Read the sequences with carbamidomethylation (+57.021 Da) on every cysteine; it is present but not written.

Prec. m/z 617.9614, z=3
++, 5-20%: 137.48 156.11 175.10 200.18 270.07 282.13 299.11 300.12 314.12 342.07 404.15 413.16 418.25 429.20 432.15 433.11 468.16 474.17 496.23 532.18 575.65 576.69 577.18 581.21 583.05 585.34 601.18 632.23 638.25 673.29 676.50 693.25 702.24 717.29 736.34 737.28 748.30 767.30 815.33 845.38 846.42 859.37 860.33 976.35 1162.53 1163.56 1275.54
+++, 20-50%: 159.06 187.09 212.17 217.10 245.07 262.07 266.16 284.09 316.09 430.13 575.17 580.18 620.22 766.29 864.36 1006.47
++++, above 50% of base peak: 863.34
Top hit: FNWELGELPFGYDHK, high
Calculated mass: 1850.8628 Da; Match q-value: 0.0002; Observed mass: 1850.862 Da
Interpreted peaks:
159.06 imm W
200.18 y3 2+
245.07 b2-NH3
262.07 b2
266.16 y2-H2O
284.09 y2
432.15 y7 2+
577.18 b4
601.18 y5-H2O
638.25 y11 2+
673.29 b5-NH3
748.30 y6-H2O
766.29 y6
767.30 y6 isotope
863.34 y7
864.36 y7 isotope
976.35 y8
1162.53 y10
1275.54 y11

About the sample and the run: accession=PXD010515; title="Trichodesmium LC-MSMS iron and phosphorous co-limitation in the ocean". Material from Trichodesmium erythraeum IMS101 was analysed. Recorded for this sample: strain: IMS101. Protease used: trypsin. Run on Orbitrap Fusion. Fragment m/z values are accurate only to about 0.5.